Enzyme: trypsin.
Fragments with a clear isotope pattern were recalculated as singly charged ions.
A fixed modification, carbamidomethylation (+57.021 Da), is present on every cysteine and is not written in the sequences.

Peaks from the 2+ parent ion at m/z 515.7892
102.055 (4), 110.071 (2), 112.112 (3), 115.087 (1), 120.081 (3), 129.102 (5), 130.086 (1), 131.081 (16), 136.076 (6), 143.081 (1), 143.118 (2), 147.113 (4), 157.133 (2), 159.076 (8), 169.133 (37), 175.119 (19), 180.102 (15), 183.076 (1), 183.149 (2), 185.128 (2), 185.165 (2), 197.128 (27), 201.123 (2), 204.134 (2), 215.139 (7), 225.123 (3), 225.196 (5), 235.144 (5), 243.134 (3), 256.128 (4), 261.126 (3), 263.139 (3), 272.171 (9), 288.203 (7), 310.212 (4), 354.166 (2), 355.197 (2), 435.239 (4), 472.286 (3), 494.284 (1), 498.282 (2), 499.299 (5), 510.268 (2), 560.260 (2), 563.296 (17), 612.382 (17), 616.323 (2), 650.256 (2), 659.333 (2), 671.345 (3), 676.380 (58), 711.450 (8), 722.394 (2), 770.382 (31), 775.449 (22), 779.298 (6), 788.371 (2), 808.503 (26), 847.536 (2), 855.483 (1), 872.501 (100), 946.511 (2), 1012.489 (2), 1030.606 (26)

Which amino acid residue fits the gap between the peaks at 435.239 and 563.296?
The spacing of 128.057 matches glutamine (Q), whose residue mass is 128.059.

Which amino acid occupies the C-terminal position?
Arginine, written R.

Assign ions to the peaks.
175.12 y_1
288.20 y_2
435.24 y_3
563.30 y_4
676.38 y_5
775.45 y_6
872.50 y_7
159.08 b_2
256.13 b_3
355.20 b_4
499.30 y_4-CH4SO
612.38 y_5-CH4SO
711.45 y_6-CH4SO
808.50 y_7-CH4SO
855.48 y_7-NH3
131.08 a_2
169.13 int. PV-CO
197.13 int. PV
261.13 int. M(+15.99)I
310.21 int. PVL

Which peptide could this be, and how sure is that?
1. SAPVLQM(+15.99)IR - confident, 99%

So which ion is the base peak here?
The identity of the m/z 872.501 peak is y_7: the last 7 residues (PVLQMIR), charge 1+.

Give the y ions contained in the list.
y1, y2, y3, y4, y5, y6 and y7.